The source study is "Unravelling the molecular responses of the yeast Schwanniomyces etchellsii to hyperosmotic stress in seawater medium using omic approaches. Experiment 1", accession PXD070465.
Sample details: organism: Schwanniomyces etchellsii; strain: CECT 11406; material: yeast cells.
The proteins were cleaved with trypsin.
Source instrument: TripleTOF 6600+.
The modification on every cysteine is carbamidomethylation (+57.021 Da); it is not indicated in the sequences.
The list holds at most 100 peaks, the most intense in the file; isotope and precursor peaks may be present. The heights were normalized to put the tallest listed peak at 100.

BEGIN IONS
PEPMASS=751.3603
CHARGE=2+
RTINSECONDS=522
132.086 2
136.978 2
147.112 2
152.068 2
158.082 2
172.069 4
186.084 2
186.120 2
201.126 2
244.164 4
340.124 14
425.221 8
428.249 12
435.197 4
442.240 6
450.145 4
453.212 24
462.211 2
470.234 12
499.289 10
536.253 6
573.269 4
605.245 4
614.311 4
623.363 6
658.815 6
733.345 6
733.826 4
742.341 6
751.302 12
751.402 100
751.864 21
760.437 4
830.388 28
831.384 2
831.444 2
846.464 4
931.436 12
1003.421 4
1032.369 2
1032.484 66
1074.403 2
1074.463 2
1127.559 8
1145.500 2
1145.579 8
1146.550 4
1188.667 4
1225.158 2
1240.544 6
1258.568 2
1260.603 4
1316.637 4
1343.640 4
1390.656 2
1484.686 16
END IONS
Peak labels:
147.11: y1 +K
244.16: y2 +P
428.25: y4 +PS
499.29: y5 +A
614.31: y6 +D
830.39: y8 +SE
931.44: y9 +T
1032.48: y10 +T
1145.58: y11 +I
1316.64: y13 +GN
658.82: y13^2
186.08: b3 +GGA
470.23: b6 +GNI
1003.42: b11
1074.46: b12 +A
1258.57: b14 +PS
1127.56: y11-H2O
340.12: b5-NH3
453.21: b6-NH3
1240.54: b14-H2O
442.24: a6
742.34: prec-H2O^2
172.07: GN internal
Leading candidate: GGAGNITTSEDAPSPK (secure)
Mods: none
Molecular formula: C61H100N18O26
Error: +0.3 ppm
Intensity explained: 50%
Bonds covered: 10 of 15
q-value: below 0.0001
Residues the ladder does not order: G1-A3, G4-N5, S9-E10, P13-S14